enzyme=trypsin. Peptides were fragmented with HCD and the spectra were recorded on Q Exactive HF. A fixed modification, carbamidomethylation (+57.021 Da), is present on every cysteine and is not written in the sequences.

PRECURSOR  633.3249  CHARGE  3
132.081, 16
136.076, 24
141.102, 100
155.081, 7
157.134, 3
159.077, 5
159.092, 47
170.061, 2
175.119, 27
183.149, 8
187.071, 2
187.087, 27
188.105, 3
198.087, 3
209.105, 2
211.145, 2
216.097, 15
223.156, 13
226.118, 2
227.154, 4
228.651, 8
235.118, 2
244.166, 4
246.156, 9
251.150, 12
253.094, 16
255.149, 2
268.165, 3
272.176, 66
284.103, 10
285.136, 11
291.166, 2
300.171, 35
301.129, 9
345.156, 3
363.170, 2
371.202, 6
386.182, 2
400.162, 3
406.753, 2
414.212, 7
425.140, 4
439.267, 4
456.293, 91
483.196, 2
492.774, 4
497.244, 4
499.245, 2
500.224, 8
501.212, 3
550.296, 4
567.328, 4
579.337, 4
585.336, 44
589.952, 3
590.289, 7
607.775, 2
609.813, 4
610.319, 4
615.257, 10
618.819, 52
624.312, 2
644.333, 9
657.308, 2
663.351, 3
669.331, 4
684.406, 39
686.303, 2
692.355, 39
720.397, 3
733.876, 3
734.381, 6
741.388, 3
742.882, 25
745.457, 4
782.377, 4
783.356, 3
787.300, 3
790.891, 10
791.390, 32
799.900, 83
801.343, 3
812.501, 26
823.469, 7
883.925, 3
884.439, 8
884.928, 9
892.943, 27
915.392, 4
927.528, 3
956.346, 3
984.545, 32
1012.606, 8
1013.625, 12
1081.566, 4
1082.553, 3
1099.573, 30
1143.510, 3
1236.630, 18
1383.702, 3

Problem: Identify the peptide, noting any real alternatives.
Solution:
1. LWNTFHDGDKVEPIAR (99%)

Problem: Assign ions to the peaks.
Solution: 456.293 -> y4 | 799.900 -> y14^2 | 272.176 -> a2 | 618.819 -> y11^2 | 159.092 -> imm W | 585.336 -> y5 | 692.355 -> y12^2 | 684.406 -> y6 | 300.171 -> b2 | 791.390 -> y14-17^2 | 984.545 -> y9 | 1099.573 -> y10 | 175.119 -> y1 | 892.943 -> y15^2 | 812.501 -> y7 | 742.882 -> y13^2 | 1236.630 -> y11 | 253.094 -> int. HD | 216.097 -> int. NT | 285.136 -> int. FH | 790.891 -> y14-18^2 | 246.156 -> y2 | 301.129 -> int. WN | 228.651 -> y4^2 | 183.149 -> int. PI-28 | 500.224 -> int. NTFH | 414.212 -> b3 | 492.774 -> y9^2 | 567.328 -> y5-18 | 610.319 -> y11-18^2 isotope | 1081.566 -> y10-18 | 550.296 -> y10^2 | 439.267 -> y4-17 | 425.140 -> int. HDGD | 609.813 -> y11-18^2 | 497.244 -> b4-18 | 883.925 -> y15-18^2 | 927.528 -> y8 | 1383.702 -> y12 | 198.087 -> int. NT-18 | 1082.553 -> y10-17 | 733.876 -> y13-18^2 | 400.162 -> int. FHD | 501.212 -> int. TFHD | 188.105 -> int. NT-28 | 406.753 -> y7^2 | 386.182 -> int. TFH | 607.775 -> b10^2 | 211.145 -> int. PI

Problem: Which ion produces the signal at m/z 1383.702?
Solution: Peak m/z 1383.702 -> y12: the last 12 residues (FHDGDKVEPIAR), charge 1+.

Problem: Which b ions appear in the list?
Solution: b2, b3 and b10.

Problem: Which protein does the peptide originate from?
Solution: NADP-dependent oxidoreductase domain-containing protein (BJF96_g1088, A0A2J8CTC6), residues 81 to 96.

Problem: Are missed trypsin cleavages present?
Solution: Missed sites: 1, after K10.